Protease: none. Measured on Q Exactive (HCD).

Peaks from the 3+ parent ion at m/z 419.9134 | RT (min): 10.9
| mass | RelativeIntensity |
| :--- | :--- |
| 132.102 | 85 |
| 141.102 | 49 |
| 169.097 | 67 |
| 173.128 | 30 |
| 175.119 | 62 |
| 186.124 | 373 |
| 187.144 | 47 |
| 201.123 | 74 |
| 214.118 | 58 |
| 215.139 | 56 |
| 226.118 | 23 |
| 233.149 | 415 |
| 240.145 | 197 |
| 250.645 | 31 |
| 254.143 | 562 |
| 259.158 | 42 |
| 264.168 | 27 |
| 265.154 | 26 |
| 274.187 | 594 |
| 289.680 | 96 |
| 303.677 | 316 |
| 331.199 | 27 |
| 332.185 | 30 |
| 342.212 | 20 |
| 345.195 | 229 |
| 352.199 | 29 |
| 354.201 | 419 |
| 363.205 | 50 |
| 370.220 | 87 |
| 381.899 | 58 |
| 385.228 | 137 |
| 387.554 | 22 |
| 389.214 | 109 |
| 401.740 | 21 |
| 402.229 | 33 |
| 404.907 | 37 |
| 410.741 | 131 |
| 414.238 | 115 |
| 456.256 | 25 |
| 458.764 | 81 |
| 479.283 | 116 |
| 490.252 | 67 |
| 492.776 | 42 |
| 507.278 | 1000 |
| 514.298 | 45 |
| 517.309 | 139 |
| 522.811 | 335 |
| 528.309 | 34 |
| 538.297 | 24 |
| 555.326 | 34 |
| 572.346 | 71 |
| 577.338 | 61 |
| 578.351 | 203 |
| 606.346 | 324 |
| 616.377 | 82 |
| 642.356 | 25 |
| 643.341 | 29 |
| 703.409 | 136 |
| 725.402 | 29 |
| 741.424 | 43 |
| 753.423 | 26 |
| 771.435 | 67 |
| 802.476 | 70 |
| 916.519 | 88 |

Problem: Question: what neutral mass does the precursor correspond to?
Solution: 1256.718 Da, where the mass equals 3 times (m/z − 1.00728).

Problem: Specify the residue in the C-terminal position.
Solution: Arginine, R.

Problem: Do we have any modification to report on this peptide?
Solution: The answer is no.

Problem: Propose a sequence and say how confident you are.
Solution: NVKNVSVKDVR [confident]

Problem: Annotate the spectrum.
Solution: 274.19 y_2, 186.12 a_2, 522.81 y_9(2+), 517.31 y_4, 703.41 y_6, 414.24 precursor-NH3(3+), 389.21 y_3, 916.52 y_8, 616.38 y_5, 458.76 y_8(2+), 572.35 y_10(2+), 802.48 y_7, 175.12 y_1, 214.12 b_2, 381.90 y_10(3+), 514.30 y_9-NH3(2+), 741.42 b_7, 492.78 b_9(2+), 259.16 y_4(2+), 555.33 b_5, 250.65 y_4-NH3(2+), 642.36 b_6, 456.26 b_4, 538.30 b_5-NH3, 401.74 y_7(2+), 342.21 b_3